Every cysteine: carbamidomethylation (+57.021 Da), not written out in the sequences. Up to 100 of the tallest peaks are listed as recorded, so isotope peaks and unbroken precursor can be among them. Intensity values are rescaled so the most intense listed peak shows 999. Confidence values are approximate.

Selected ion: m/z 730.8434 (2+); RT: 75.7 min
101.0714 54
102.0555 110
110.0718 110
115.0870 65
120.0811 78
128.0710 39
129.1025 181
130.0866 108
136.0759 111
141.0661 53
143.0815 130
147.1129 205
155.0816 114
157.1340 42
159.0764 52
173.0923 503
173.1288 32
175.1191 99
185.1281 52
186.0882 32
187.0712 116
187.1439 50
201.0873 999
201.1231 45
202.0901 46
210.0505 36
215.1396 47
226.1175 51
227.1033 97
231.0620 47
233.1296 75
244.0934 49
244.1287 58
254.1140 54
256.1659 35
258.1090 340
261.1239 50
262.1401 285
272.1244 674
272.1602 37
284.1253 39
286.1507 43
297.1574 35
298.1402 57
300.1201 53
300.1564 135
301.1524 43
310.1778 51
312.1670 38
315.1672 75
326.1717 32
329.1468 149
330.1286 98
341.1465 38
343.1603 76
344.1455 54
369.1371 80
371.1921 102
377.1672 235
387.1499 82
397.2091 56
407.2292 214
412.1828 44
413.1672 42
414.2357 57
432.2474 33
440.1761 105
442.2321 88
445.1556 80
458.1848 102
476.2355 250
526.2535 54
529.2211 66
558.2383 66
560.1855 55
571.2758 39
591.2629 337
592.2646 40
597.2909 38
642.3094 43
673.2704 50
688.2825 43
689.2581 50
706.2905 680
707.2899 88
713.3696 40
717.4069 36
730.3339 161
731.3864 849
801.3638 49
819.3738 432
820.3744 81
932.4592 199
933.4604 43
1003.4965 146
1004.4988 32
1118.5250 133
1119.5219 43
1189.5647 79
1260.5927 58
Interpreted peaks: [(102.0555, "imm E"), (115.0870, "internal AA-CO"), (129.1025, "y1-H2O"), (130.0866, "y1-NH3"), (143.0815, "internal AA"), (147.1129, "y1"), (157.1340, "internal AL-CO"), (159.0764, "internal AD-CO"), (173.0923, "a2"), (185.1281, "internal AL"), (187.0712, "internal AD"), (201.0873, "b2"), (202.0901, "b2 13C"), (231.0620, "internal N[Deamidated]D"), (244.1287, "a3"), (254.1140, "b3-H2O"), (258.1090, "internal AAD"), (262.1401, "y2"), (272.1244, "b3"), (300.1564, "internal DAL"), (315.1672, "a4"), (329.1468, "internal AADA"), (330.1286, "internal N[Deamidated]DV"), (343.1603, "b4"), (344.1455, "internal IN[Deamidated]D"), (371.1921, "internal ADAL"), (377.1672, "y3"), (387.1499, "internal EAAD"), (440.1761, "b5-H2O"), (445.1556, "internal N[Deamidated]DVD"), (458.1848, "b5"), (476.2355, "y4"), (529.2211, "b6"), (591.2629, "y5"), (592.2646, "y5 13C"), (642.3094, "b7"), (688.2825, "y6-H2O"), (689.2581, "y6-NH3"), (706.2905, "y6"), (707.2899, "y6 13C"), (801.3638, "y7-H2O"), (819.3738, "y7"), (820.3744, "y7 13C"), (932.4592, "y8"), (933.4604, "y8 13C"), (1003.4965, "y9"), (1004.4988, "y9 13C"), (1118.5250, "y10"), (1119.5219, "y10 13C"), (1189.5647, "y11"), (1260.5927, "y12")]
Putative IDs: {"AEAADALIN[Deamidated]DVDDK": "99%"}
PTMs: deamidation on N9 | Formula: C60H97N15O27 | Theoretical neutral mass: 1459.6678 Da | Explained intensity: 69% | Bonds covered: 12 of 13 | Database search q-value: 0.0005 | Protein: Cytochrome c domain-containing protein (cyc-1, Q18853) | Location: 100-113 | Order not shown by the fragments: A1-E2

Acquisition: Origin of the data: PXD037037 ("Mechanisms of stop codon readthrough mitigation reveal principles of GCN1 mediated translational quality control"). Species listed for the study: Caenorhabditis elegans and Homo sapiens. The proteins underwent trypsin digestion. Spectra were recorded on Q Exactive HF using HCD fragmentation.